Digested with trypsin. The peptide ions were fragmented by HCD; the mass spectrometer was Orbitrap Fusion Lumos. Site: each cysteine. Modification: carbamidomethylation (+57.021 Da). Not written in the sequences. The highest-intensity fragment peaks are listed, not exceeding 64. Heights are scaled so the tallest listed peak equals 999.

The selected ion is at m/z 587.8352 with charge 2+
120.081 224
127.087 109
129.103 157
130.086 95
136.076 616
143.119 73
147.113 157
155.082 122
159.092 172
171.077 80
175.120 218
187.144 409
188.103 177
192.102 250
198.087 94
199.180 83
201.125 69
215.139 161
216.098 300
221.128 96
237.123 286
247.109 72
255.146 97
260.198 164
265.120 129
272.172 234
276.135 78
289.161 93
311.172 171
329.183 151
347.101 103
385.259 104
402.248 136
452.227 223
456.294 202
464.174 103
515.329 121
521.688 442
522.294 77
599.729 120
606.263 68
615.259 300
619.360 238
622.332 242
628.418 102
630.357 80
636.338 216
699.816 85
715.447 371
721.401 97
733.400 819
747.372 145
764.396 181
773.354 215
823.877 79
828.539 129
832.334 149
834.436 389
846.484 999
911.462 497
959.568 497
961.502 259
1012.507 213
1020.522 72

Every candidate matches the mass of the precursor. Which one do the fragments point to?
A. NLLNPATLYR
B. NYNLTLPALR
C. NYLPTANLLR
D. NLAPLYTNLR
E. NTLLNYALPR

E, that is, NTLLNYALPR.

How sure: 99%
Fragment matches: 136.076 is immonium Y, 175.120 is y1, 188.103 is a2, 198.087 is b2-18, 216.098 is b2, 255.146 is y2-17, 272.172 is y2, 311.172 is b3-18, 329.183 is b3, 385.259 is y3, 456.294 is y4, 522.294 is y9-17^2, 619.360 is y5, 733.400 is y6, 846.484 is y7, 959.568 is y8
Another precursor seems to contribute: YTFQNFDLK/2 at m/z 588.29, with 147.113 is y1, 260.198 is y2, 265.120 is b2, 636.338 is y5, 764.396 is y6, 911.462 is y7, 1012.507 is y8